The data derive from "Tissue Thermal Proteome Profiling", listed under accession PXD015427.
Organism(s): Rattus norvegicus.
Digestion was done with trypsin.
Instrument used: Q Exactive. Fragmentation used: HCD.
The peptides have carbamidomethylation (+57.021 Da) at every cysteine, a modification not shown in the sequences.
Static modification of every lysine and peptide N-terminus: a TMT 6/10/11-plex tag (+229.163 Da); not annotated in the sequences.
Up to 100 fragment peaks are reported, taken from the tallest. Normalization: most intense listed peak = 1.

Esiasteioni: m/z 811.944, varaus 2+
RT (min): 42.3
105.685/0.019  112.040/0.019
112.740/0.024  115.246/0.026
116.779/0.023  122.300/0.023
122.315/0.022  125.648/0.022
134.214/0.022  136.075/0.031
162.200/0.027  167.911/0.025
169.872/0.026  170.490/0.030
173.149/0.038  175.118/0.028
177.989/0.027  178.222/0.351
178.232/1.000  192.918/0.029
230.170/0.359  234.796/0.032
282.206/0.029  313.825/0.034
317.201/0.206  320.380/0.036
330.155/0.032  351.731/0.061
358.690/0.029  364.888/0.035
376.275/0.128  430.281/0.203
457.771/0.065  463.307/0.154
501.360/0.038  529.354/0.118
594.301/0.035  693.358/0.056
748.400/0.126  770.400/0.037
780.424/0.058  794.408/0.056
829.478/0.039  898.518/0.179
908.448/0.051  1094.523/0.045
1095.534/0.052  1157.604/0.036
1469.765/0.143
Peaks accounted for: 230.170 (tag ion) | 317.201 (b1) | 376.275 (y1) | 430.281 (b2) | 463.307 (y2) | 501.360 (a3) | 529.354 (b3) | 693.358 (y4) | 794.408 (y5) | 829.478 (b5) | 908.448 (y6) | 1094.523 (y7) | 1095.534 (y7 isotope)
Shortlist:
* SLVWNTDDSK: secure
Mods: only the fixed ones
Chemical formula: C66[13C]8H117N15[15N]2O23
Theoretical neutral mass: 1621.8717 Da
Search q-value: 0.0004
Protein's organism: Rattus norvegicus
Precursor neutral mass: 1621.873 Da
Order not shown by the fragments: none